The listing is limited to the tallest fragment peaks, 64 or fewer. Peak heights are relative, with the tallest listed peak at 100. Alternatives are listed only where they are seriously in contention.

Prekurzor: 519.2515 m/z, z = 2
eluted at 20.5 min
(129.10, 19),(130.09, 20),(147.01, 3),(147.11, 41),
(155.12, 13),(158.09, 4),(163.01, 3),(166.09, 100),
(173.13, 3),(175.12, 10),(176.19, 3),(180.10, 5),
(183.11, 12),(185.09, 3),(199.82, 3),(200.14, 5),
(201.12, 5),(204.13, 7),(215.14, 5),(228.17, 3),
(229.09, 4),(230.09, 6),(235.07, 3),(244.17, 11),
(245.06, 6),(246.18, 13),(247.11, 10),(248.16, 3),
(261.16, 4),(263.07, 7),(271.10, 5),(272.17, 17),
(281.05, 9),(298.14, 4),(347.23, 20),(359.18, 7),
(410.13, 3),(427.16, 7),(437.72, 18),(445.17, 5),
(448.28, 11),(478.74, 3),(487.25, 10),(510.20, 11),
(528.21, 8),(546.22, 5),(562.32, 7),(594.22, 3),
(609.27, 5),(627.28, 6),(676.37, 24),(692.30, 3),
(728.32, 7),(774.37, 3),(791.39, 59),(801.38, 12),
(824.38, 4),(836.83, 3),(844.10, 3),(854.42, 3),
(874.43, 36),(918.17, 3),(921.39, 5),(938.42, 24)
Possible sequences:
* VM(+15.99)DNNTTVK, probability 0.99
Molecular formula: C41H72N12O17S | Calculated monoisotopic mass: 1036.4859 Da | Intensity explained: 49% | Source protein: Protein Shroom2 (SHROOM2, Q13796) | Position in protein: 1200-1208 | Taxon: Homo sapiens | Precursor neutral mass: 1036.488 Da | Stretches of unproven order: none
Fragment annotation: 129.10 is y1-H2O+, 130.09 is y1-NH3+, 147.11 is y1+, 183.11 is b2-CH4SO+, 228.17 is y2-H2O+, 246.18 is y2+, 247.11 is b2+, 298.14 is b3-CH4SO+, 347.23 is y3+, 445.17 is internal DNNT, 448.28 is y4+, 487.25 is p-CH4SO++, 562.32 is y5+, 627.28 is b6-CH4SO+, 676.37 is y6+, 728.32 is b7-CH4SO+, 791.39 is y7+, 874.43 is y8-CH4SO+, 921.39 is y8-NH3+, 938.42 is y8+

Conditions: Taxonomy: Homo sapiens. The sample: clinical group: histologically normal; time: fetal; material: brain; extract: basic reversed-phase peptide fractionation; method: basic reversed-phase fractionation, LTQ Orbitrap Elite; fraction: 11. Digestion of the proteins employed trypsin. MS/MS fragmentation: HCD.